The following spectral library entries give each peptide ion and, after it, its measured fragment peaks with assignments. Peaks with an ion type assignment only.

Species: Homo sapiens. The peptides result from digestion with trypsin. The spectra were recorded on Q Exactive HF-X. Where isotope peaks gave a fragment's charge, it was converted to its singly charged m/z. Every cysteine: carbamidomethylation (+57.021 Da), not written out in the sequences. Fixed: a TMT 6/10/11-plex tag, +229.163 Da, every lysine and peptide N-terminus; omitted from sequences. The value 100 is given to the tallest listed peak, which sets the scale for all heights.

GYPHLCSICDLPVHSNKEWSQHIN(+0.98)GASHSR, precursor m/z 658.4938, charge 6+
110.071(100) immonium H
133.043(9) immonium C(cam)
175.119(13) y(1)
225.099(6) internal HS
230.060(4) internal CS-H2O
230.171(16) tag ion
248.071(5) internal CS
262.152(5) y(2)
274.123(4) internal LC
276.066(11) internal CD
287.192(4) b(1)
334.188(4) internal PVH
343.144(7) internal LCS-H2O
361.155(6) internal LCS
389.150(6) internal ICD
422.261(6) a(2)
450.256(46) b(2)
486.243(4) y(4)
547.310(14) b(3)
597.275(4) y(6)-NH3
614.302(51) y(6)
656.374(31) a(4)
684.369(70) b(4)
712.302(6) y(7)-NH3
729.329(53) y(7)
769.458(6) a(5)
797.453(23) b(5)
842.414(16) y(8)
929.488(8) a(6)
957.483(25) b(6)
979.472(7) y(9)
1016.520(6) a(7)
1026.505(25) b(7)-H2O
1044.516(23) b(7)
1129.605(10) a(8)
1139.590(16) b(8)-H2O
1157.601(8) b(8)
1317.634(6) b(9)
1432.659(69) b(10)
1545.744(9) b(11)
2068.021(7) y(16)
2205.081(13) y(17)
2401.202(5) y(19)
Estimated confidence: confident, 99%